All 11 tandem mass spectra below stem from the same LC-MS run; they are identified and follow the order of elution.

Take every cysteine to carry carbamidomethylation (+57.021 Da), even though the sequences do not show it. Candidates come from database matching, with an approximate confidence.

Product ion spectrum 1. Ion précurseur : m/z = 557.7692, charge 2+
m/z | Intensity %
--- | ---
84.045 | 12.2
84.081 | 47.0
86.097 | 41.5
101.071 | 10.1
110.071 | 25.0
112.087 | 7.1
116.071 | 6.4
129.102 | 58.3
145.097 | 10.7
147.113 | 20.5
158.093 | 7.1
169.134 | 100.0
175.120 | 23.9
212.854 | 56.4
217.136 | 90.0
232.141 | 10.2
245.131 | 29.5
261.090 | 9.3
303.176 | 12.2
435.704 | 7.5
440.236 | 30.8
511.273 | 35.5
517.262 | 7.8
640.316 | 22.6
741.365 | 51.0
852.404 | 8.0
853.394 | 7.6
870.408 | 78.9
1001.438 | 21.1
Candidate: LMETEAHAGR
Confidence: 0.99
Molecular formula: C45H75N15O16S
Calculated monoisotopic mass: 1113.5237 Da
Precursor mass error: +0.1 ppm
Organism: Dreissena polymorpha
Ion assignments: {"84.045": "imm(E-H2O)", "86.097": "imm(L/I)", "110.071": "imm(H)", "112.087": "imm(R-NH3)", "158.093": "y1-NH3", "175.120": "y1", "217.136": "a2", "232.141": "y2", "245.131": "b2", "261.090": "int ME", "303.176": "y3", "435.704": "y8++", "440.236": "y4", "511.273": "y5", "640.316": "y6", "741.365": "y7", "852.404": "y8-H2O", "853.394": "y8-NH3", "870.408": "y8", "1001.438": "y9"}

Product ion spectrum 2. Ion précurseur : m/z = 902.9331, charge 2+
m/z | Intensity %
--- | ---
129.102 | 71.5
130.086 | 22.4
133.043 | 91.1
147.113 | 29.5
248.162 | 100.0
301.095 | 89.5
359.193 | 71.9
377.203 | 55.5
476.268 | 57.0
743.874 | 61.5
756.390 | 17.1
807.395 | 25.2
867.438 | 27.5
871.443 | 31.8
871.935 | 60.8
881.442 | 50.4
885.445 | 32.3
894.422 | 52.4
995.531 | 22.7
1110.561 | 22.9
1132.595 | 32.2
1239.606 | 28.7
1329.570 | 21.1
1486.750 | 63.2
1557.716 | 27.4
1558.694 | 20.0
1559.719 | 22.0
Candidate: ASCPDAAHKDYIVETK
Confidence: 0.99
Molecular formula: C77H121N21O27S
Calculated monoisotopic mass: 1803.8461 Da
Precursor mass error: +3.0 ppm
Organism: Dreissena polymorpha
Ion assignments: {"129.102": "y1-H2O", "130.086": "y1-NH3", "133.043": "imm(C(cam))", "147.113": "y1", "248.162": "y2", "301.095": "b3-H2O", "359.193": "y3-H2O", "377.203": "y3", "476.268": "y4", "743.874": "y13++", "867.438": "y7", "894.422": "precursor-NH3++", "995.531": "y8", "1132.595": "y9", "1329.570": "b12", "1486.750": "y13", "1557.716": "b14"}

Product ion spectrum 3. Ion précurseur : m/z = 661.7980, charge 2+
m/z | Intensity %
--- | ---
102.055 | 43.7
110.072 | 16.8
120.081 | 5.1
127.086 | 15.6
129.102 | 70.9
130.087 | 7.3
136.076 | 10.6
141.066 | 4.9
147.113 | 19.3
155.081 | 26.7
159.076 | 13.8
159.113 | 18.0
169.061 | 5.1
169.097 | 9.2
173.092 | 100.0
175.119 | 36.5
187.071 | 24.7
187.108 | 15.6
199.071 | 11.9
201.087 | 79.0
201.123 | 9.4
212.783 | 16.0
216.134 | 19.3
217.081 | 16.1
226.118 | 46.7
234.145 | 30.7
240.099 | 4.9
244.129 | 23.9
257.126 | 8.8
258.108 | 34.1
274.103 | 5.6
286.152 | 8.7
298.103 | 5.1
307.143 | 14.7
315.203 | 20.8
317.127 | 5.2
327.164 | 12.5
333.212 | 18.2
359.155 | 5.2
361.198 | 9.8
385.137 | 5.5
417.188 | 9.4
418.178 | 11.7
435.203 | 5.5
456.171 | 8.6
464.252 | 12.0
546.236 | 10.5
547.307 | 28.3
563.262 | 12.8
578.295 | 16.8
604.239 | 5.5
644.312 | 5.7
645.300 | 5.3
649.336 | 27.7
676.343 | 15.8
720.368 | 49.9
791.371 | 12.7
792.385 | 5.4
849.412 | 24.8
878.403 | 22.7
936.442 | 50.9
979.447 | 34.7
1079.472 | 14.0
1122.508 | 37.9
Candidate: AEGESEAANMVSK
Confidence: 0.99
Molecular formula: C52H87N15O23S
Calculated monoisotopic mass: 1321.5820 Da
Precursor mass error: -0.4 ppm
Organism: Dreissena polymorpha
Ion assignments: {"102.055": "imm(E)", "129.102": "y1-H2O", "130.087": "y1-NH3", "147.113": "y1", "159.076": "int EG-CO", "169.061": "int EG-H2O", "173.092": "a2", "187.071": "int EG", "199.071": "int ES-H2O", "201.087": "b2", "216.134": "y2-H2O", "217.081": "int ES", "234.145": "y2", "240.099": "b3-H2O", "257.126": "int AAN", "258.108": "b3", "274.103": "int GES", "315.203": "y3-H2O", "317.127": "int ANM", "333.212": "y3", "359.155": "int SEAA", "456.171": "b5-H2O", "464.252": "y4", "578.295": "y5", "649.336": "y6", "720.368": "y7", "849.412": "y8", "936.442": "y9", "1122.508": "y11"}
Apparently also in the isolation window: VSGVTSDIQQCK (2+), giving b2 187.108, b3 244.129, y2 307.143, y3 435.203, y4 563.262, y5 676.343, y6 791.371, y7 878.403, y8 979.447

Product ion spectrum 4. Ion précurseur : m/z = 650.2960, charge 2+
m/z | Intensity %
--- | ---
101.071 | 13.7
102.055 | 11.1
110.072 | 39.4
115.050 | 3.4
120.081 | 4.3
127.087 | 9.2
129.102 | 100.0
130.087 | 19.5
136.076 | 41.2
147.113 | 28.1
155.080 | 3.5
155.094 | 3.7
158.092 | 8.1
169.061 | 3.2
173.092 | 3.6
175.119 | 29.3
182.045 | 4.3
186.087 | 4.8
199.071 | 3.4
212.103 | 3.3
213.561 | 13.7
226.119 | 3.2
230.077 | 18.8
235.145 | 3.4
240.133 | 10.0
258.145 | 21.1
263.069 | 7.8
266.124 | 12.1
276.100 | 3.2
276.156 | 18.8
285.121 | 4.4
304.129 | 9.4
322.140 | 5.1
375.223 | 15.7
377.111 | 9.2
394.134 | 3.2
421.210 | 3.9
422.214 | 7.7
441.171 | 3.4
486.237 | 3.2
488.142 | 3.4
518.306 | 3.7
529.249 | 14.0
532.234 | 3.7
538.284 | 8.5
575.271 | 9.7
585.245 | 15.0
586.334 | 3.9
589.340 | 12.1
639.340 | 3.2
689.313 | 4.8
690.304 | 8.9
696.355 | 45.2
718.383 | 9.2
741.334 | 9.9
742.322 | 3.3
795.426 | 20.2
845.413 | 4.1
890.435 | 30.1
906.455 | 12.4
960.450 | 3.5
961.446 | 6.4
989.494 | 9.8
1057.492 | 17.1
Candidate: GGDM(ox)QVGTYVEK
Confidence: 0.99
Molecular formula: C54H86N14O21S
Calculated monoisotopic mass: 1298.5813 Da
Precursor mass error: -2.9 ppm
Ion assignments: {"101.071": "imm(Q)", "102.055": "imm(E)", "115.050": "b2", "129.102": "y1-H2O", "130.087": "y1-NH3", "136.076": "imm(Y)", "147.113": "y1", "230.077": "b3", "258.145": "y2-H2O", "276.156": "y2", "304.129": "int GTY-H2O", "322.140": "int GTY", "375.223": "y3", "377.111": "b4", "421.210": "int VGTY", "441.171": "b5-CH4SO", "488.142": "b5-NH3", "538.284": "y4", "639.340": "y5", "696.355": "y6", "795.426": "y7", "906.455": "y8-NH3"}

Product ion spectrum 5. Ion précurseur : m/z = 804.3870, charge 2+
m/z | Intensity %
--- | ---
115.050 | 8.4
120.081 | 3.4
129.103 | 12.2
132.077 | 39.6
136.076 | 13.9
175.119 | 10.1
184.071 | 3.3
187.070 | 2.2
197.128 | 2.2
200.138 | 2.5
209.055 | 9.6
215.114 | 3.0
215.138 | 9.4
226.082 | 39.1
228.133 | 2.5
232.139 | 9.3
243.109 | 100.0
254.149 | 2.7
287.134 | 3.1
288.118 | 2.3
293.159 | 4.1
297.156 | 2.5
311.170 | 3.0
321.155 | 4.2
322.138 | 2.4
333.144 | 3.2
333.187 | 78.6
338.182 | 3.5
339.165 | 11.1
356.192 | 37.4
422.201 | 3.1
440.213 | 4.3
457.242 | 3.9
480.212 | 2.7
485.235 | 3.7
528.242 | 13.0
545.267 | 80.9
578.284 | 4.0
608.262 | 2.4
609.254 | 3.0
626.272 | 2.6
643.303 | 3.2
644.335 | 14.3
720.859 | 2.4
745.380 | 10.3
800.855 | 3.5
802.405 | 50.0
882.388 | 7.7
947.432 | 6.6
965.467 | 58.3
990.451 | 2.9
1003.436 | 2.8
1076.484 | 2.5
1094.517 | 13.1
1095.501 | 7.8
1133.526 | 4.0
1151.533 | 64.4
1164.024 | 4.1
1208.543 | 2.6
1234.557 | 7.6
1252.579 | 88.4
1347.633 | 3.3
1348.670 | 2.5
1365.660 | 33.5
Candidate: NQLTGEYGTVPDTGR
Confidence: 0.99
Molecular formula: C67H106N20O26
Calculated monoisotopic mass: 1606.7587 Da
Precursor mass error: +0.5 ppm
Ion assignments: {"136.076": "imm(Y)", "175.119": "y1", "187.070": "int GE", "197.128": "int VP", "215.114": "a2", "215.138": "int LT", "226.082": "b2-NH3", "232.139": "y2", "243.109": "b2", "288.118": "int TGE", "322.138": "int YGT", "333.187": "y3", "338.182": "b3-H2O", "339.165": "b3-NH3", "356.192": "b3", "440.213": "b4-NH3", "457.242": "b4", "528.242": "y5-NH3", "545.267": "y5", "626.272": "b6-NH3", "643.303": "b6", "644.335": "y6", "745.380": "y7", "802.405": "y8", "965.467": "y9", "1094.517": "y10", "1133.526": "y11-H2O", "1151.533": "y11", "1234.557": "y12-H2O", "1252.579": "y12", "1365.660": "y13"}

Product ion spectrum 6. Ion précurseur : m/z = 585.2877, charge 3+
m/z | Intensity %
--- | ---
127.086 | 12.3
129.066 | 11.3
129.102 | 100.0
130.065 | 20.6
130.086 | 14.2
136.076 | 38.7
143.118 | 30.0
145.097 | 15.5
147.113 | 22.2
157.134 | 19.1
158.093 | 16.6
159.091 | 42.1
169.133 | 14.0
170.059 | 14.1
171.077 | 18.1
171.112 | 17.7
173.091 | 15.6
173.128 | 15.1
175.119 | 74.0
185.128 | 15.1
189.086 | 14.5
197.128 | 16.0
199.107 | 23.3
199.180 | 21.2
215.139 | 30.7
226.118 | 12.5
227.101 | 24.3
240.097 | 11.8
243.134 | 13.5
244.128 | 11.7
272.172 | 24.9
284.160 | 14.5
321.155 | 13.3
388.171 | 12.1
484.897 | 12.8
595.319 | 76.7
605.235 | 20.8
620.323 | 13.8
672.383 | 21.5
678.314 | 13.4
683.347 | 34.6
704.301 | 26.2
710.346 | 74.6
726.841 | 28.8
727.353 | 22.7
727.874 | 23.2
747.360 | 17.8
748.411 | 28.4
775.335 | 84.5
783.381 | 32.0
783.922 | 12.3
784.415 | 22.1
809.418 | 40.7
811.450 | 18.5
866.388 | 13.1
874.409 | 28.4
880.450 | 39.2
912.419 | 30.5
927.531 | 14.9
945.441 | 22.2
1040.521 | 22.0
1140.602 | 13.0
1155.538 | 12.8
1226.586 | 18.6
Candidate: M(ox)GREDVAVAVDGSLYR
Confidence: 0.99
Molecular formula: C73H120N22O26S
Calculated monoisotopic mass: 1752.8465 Da
Precursor mass error: -3.0 ppm
Organism: Dreissena polymorpha
Ion assignments: {"136.076": "imm(Y)", "158.093": "y1-NH3", "175.119": "y1", "321.155": "y2-NH3", "388.171": "b7++", "595.319": "y5", "605.235": "b5", "704.301": "b6", "710.346": "y6", "775.335": "b7", "809.418": "y7", "874.409": "b8", "880.450": "y8", "945.441": "b9"}
Apparently also in the isolation window: STLPEADKEYNSIMR (3+), giving b2 189.086, y6 783.381, y7 912.419, y8 1040.521, y9 1155.538, y10 1226.586

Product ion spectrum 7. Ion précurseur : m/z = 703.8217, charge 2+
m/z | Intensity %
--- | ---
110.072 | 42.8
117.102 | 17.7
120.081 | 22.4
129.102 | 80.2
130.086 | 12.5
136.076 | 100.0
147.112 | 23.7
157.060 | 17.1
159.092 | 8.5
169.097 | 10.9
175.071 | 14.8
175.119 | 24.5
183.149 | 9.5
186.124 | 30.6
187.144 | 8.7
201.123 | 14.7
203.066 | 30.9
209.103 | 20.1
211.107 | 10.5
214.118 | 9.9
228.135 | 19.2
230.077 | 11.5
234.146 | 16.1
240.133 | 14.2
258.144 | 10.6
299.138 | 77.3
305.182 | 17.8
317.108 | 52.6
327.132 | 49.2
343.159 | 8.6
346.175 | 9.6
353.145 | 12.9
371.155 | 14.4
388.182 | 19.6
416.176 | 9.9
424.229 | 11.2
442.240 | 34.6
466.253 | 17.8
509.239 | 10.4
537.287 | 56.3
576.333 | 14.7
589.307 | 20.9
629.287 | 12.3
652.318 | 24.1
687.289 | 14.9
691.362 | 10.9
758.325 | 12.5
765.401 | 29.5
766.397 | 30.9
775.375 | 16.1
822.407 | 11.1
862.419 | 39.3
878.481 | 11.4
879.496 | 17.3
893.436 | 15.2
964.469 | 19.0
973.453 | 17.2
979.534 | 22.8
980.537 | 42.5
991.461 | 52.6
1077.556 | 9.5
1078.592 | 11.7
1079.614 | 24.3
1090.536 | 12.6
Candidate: SDNVESWFHASK
Confidence: 0.99
Molecular formula: C62H87N17O21
Calculated monoisotopic mass: 1405.6262 Da
Precursor mass error: +1.9 ppm
Organism: Dreissena polymorpha
Ion assignments: {"110.072": "imm(H)", "120.081": "imm(F)", "129.102": "y1-H2O", "130.086": "y1-NH3", "147.112": "y1", "159.092": "imm(W)", "175.071": "a2", "203.066": "b2", "234.146": "y2", "305.182": "y3", "317.108": "b3", "343.159": "int NVE", "388.182": "a4", "416.176": "b4", "424.229": "y4-H2O", "442.240": "y4", "589.307": "y5", "862.419": "y7", "973.453": "y8-H2O", "991.461": "y8", "1090.536": "y9"}
Apparently also in the isolation window: YYVTIIDAPGHR (2+), giving y1 175.119, b2 327.132, y4 466.253, y5 537.287, y6 652.318, y7 765.401, y8 878.481, y9 979.534, y10 1078.592

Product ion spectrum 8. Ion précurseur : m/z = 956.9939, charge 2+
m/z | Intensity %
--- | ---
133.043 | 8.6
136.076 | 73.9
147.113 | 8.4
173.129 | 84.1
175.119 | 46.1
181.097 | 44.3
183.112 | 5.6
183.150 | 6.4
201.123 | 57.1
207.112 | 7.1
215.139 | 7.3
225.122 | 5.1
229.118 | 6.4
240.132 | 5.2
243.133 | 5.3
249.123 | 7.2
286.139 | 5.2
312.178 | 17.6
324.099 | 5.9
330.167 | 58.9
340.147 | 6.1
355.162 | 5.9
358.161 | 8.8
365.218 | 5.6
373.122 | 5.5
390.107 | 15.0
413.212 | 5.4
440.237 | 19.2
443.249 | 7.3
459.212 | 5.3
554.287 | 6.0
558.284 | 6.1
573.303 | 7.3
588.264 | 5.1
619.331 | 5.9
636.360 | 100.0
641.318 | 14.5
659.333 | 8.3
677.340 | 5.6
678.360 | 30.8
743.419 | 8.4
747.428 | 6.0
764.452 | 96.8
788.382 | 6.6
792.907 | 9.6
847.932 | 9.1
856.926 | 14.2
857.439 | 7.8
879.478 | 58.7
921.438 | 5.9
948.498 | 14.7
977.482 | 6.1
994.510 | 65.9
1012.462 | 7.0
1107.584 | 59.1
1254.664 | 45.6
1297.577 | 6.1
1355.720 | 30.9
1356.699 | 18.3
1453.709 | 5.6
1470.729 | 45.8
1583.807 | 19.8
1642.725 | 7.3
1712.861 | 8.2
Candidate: TVELDTFLDDKPVQHR
Confidence: 0.99
Molecular formula: C84H133N23O28
Calculated monoisotopic mass: 1911.9690 Da
Precursor mass error: +2.2 ppm
Organism: Dreissena polymorpha
Ion assignments: {"173.129": "a2", "175.119": "y1", "183.112": "b2-H2O", "201.123": "b2", "215.139": "int EL-CO", "225.122": "int EL-H2O", "229.118": "int VE", "243.133": "int EL", "249.123": "int TF", "312.178": "y2", "330.167": "b3", "340.147": "int ELD-H2O", "358.161": "int ELD", "440.237": "y3", "443.249": "b4", "459.212": "int ELDT", "558.284": "b5", "619.331": "y5-NH3", "636.360": "y5", "641.318": "b6-H2O", "659.333": "b6", "678.360": "y11++", "747.428": "y6-NH3", "764.452": "y6", "788.382": "b7-H2O", "792.907": "b14-NH3++", "847.932": "y14-H2O++", "856.926": "y14++", "879.478": "y7", "977.482": "y8-NH3", "994.510": "y8", "1107.584": "y9", "1254.664": "y10", "1355.720": "y11", "1453.709": "y12-NH3", "1470.729": "y12", "1583.807": "y13", "1712.861": "y14"}

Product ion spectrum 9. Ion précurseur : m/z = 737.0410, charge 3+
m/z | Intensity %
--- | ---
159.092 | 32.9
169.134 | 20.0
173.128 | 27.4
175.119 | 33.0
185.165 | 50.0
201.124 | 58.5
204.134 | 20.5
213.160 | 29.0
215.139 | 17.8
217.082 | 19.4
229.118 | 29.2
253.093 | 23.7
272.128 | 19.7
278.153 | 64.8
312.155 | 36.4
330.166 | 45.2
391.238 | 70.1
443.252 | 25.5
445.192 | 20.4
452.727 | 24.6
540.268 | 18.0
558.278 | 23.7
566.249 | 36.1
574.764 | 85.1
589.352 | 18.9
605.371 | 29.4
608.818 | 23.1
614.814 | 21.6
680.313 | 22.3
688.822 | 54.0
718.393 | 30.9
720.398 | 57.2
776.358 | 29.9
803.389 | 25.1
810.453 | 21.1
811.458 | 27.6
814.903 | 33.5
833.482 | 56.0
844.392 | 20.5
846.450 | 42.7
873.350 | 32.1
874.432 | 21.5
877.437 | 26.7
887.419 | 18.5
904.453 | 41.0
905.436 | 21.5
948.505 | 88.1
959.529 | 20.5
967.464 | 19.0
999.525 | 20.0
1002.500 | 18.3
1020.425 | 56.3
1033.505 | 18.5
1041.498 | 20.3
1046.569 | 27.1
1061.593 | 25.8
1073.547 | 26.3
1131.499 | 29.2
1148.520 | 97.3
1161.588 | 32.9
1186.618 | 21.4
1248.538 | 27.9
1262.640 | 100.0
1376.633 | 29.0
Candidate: KFIRDEDEDLDLDTILMK
Confidence: 0.99
Molecular formula: C96H157N23O34S
Calculated monoisotopic mass: 2208.0984 Da
Precursor mass error: +1.3 ppm
Ion assignments: {"201.124": "int DL-CO", "215.139": "int TI", "217.082": "int DT", "229.118": "int DL", "278.153": "y2", "312.155": "int LDT-H2O", "330.166": "int LDT", "391.238": "y3", "443.252": "int LDTI", "445.192": "int DLDT", "452.727": "b7++", "566.249": "b9-NH3++", "574.764": "b9++", "605.371": "y5", "680.313": "b11-NH3++", "688.822": "b11++", "720.398": "y6", "833.482": "y7", "844.392": "b14-H2O++", "887.419": "b7-NH3", "904.453": "b7", "948.505": "y8", "967.464": "y16++", "1033.505": "b8", "1061.593": "y9", "1131.499": "b9-NH3", "1148.520": "b9", "1376.633": "b11"}

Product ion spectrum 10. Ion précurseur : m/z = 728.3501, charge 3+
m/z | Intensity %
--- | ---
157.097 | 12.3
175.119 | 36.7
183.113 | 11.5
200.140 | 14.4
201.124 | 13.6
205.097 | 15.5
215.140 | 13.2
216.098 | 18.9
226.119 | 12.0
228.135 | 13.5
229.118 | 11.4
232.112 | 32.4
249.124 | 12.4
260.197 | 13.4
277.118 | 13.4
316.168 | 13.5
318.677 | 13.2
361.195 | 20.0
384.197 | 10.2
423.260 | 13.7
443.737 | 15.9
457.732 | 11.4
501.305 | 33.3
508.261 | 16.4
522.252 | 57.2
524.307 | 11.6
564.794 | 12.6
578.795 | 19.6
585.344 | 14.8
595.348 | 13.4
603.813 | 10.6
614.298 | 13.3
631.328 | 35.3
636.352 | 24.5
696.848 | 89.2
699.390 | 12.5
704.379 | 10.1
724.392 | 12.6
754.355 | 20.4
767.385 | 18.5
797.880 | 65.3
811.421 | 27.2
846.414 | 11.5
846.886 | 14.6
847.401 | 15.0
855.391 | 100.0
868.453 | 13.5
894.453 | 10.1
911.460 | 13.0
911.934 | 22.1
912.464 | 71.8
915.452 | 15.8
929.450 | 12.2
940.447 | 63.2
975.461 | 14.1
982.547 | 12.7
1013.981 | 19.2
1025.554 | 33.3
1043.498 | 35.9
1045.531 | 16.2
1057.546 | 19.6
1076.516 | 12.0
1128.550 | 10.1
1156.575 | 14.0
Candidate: GVFGIDSDGELFTVDNRGER
Confidence: 0.99
Molecular formula: C93H143N27O34
Calculated monoisotopic mass: 2182.0291 Da
Precursor mass error: -0.3 ppm
Organism: Dreissena polymorpha
Ion assignments: {"157.097": "b2", "175.119": "y1", "316.168": "y5++", "603.813": "y10++", "614.298": "y5-NH3", "631.328": "y5", "696.848": "y12++", "754.355": "y13++", "797.880": "y14++", "846.886": "y15-NH3++", "855.391": "y15++", "911.934": "b17++", "929.450": "y8-NH3", "940.447": "b18++", "1013.981": "y18++", "1076.516": "y9-NH3"}
Apparently also in the isolation window: KLQEHMFEILTSEATYLK (3+), giving y2 260.197, y3 423.260, y4 524.307, y5 595.348, b5 636.352, y6 724.392, b6 767.385, y7 811.421, y8 912.464, y9 1025.554, b8 1043.498

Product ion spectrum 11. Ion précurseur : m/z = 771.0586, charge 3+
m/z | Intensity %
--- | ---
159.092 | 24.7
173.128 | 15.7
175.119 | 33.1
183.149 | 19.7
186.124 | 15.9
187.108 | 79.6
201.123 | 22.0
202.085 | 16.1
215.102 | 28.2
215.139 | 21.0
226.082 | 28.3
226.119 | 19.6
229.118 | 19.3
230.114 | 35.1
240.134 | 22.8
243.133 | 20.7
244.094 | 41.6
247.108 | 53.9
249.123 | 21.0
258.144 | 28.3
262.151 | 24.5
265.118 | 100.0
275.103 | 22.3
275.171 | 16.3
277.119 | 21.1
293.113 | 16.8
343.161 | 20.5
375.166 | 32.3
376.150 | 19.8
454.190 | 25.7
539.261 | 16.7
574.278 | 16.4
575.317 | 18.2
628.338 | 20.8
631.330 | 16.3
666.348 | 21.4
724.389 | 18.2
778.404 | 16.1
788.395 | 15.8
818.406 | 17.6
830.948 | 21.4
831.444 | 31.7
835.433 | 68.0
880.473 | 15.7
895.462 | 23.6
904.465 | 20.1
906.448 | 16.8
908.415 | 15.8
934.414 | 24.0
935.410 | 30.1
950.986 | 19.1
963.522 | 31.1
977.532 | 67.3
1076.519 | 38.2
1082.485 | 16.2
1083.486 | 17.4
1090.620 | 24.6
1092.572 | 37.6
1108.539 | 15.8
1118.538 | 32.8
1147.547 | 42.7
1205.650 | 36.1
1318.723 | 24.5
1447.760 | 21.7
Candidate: EYTQENVELLEKGFENLQK
Confidence: 0.90
Molecular formula: C102H159N25O36
Calculated monoisotopic mass: 2310.1380 Da
Precursor mass error: +6.9 ppm
Organism: Dreissena polymorpha
Ion assignments: {"258.144": "y2-NH3", "265.118": "a2", "275.103": "b2-H2O", "275.171": "y2", "293.113": "b2", "343.161": "int ENV", "376.150": "b3-H2O", "631.330": "y5", "724.389": "y12++", "778.404": "y6", "818.406": "y7-NH3", "830.948": "y14++", "831.444": "y14++ isotope", "835.433": "y7", "895.462": "y15++", "950.986": "y16-NH3++", "963.522": "y8", "1092.572": "y9", "1205.650": "y10", "1318.723": "y11", "1447.760": "y12"}

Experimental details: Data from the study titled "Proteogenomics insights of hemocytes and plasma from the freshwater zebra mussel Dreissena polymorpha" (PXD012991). In terms of species, the sample is from Dreissena polymorpha. The peptides result from digestion with trypsin. The peptides were measured on Q Exactive.